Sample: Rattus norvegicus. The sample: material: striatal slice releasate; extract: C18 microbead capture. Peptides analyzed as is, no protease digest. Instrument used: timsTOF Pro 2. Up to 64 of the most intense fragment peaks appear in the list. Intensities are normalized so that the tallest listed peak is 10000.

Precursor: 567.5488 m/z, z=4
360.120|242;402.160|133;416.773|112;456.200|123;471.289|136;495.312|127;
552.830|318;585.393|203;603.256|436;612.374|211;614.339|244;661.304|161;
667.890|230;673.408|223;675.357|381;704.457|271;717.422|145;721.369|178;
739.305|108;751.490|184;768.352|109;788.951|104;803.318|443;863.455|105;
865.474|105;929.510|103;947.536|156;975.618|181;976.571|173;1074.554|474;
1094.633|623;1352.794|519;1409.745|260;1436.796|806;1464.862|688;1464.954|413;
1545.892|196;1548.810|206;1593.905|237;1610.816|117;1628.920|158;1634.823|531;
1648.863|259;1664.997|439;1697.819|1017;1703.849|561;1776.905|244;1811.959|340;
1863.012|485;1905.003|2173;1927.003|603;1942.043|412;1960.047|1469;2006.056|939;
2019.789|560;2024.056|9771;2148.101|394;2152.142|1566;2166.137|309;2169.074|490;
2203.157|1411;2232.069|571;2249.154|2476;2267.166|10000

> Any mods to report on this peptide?
Yes. Modification(s): oxidation on M5.

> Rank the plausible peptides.
DKPDM(ox)AEIEKFDKSKLKKT
Match confidence: very high, 99%

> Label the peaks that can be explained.
internal PDM(ox) at 360.120; b(7)(2+) at 402.160; y(7)(2+) at 416.773; b(4) at 456.200; y(11)-NH3(2+) at 667.890; y(17)(3+) at 675.357; y(6) at 704.457; y(13)-NH3(2+) at 788.951; b(7) at 803.318; b(18)(2+) at 1074.554; y(9) at 1094.633; y(12) at 1464.862; y(13) at 1593.905; y(15) at 1811.959; y(16)-CH4SO at 1863.012; y(16) at 1927.003; y(17)-CH4SO at 1960.047; y(17)-H2O at 2006.056; y(17) at 2024.056; b(18) at 2148.101; y(18) at 2152.142; prec at 2267.166

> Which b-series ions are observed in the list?
b4, b7 and b18.

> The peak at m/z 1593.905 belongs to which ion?
m/z 1593.905 is assigned as y(13), that is, the last 13 residues (EIEKFDKSKLKKT), charge 1+.

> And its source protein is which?
Thymosin beta-4 (Tmsb4x, P62329), residues 3 to 21.

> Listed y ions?
y6, y7, y9, y12, y13, y15, y16, y17 and y18.